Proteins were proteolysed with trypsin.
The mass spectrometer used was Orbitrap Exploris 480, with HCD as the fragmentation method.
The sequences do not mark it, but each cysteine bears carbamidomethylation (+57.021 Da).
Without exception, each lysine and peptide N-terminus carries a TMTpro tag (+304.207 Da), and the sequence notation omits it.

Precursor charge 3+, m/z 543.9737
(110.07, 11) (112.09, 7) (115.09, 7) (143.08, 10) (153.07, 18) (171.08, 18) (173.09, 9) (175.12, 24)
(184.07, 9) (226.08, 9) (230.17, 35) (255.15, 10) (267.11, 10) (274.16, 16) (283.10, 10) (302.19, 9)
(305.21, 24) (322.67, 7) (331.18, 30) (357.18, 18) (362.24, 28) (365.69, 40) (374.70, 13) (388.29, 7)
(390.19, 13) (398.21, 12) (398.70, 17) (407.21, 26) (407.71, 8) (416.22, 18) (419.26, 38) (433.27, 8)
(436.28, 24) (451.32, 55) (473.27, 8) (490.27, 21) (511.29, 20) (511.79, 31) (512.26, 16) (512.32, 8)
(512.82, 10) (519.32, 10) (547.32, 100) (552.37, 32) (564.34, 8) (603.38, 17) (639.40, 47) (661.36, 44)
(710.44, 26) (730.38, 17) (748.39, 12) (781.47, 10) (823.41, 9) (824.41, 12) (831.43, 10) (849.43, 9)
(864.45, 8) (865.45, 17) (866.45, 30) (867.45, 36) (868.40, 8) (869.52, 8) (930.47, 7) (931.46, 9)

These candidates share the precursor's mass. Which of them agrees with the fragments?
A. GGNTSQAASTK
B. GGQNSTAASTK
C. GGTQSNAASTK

Option B. Ion types: b and y; matched: 8 for A, 11 for B and 8 for C.

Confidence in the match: 99%
Annotated peaks: [(305.21, "tag ion"), (362.24, "b1"), (419.26, "b2"), (451.32, "y1"), (519.32, "a3"), (547.32, "b3"), (552.37, "y2"), (639.40, "y3"), (661.36, "b4"), (710.44, "y4"), (730.38, "b5-H2O"), (748.39, "b5"), (781.47, "y5"), (831.43, "b6-H2O"), (849.43, "b6")]